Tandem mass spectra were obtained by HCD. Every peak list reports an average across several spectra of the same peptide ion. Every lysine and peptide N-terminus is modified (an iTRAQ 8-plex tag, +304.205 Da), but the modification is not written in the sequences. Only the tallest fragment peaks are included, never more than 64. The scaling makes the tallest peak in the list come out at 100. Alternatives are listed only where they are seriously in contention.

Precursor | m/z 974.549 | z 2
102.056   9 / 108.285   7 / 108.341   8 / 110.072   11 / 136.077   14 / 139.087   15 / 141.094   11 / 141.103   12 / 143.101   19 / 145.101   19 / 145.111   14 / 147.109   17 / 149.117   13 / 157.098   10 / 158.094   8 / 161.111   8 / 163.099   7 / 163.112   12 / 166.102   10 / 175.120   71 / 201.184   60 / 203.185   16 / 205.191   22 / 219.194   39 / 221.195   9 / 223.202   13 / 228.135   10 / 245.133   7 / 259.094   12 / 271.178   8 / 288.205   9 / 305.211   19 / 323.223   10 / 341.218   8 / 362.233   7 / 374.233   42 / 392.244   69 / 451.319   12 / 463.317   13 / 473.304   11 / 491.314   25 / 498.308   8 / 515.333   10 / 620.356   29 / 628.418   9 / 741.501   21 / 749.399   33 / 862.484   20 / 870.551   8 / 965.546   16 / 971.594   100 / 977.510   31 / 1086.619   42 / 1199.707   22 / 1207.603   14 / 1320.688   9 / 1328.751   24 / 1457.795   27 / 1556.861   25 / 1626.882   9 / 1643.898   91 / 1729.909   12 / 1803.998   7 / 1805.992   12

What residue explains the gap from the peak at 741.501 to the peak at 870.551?
Observed difference: 129.050. Matching residue: glutamate (E). Residue mass: 129.043.

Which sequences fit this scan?
  SVEELN[+0.9840]TELLNLLR (prob. 99%)

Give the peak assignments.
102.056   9 Imm-E / 108.285   7 ? / 108.341   8 ? / 110.072   11 ? / 136.077   14 ? / 139.087   15 ? / 141.094   11 ? / 141.103   12 ? / 143.101   19 ? / 145.101   19 ? / 145.111   14 ? / 147.109   17 ? / 149.117   13 ? / 157.098   10 ? / 158.094   8 y1-NH3 / 161.111   8 ? / 163.099   7 ? / 163.112   12 ? / 166.102   10 ? / 175.120   71 y1 / 201.184   60 ? / 203.185   16 ? / 205.191   22 ? / 219.194   39 ? / 221.195   9 ? / 223.202   13 ? / 228.135   10 int(LN) / 245.133   7 ? / 259.094   12 int(EE) / 271.178   8 y2-NH3 / 288.205   9 y2 / 305.211   19 tag ion / 323.223   10 ? / 341.218   8 int(LLN) / 362.233   7 ? / 374.233   42 ? / 392.244   69 b1 / 451.319   12 ? / 463.317   13 a2 / 473.304   11 b2-H2O / 491.314   25 b2 / 498.308   8 y4-NH3 / 515.333   10 y4 / 620.356   29 b3 / 628.418   9 y5 / 741.501   21 y6 / 749.399   33 b4 / 862.484   20 b5 / 870.551   8 y7 / 965.546   16 precursor-H2O 2+ / 971.594   100 y8 / 977.510   31 b6 / 1086.619   42 y9 / 1199.707   22 y10 / 1207.603   14 b8 / 1320.688   9 b9 / 1328.751   24 y11 / 1457.795   27 y12 / 1556.861   25 y13 / 1626.882   9 ? / 1643.898   91 ? / 1729.909   12 ? / 1803.998   7 ? / 1805.992   12 ?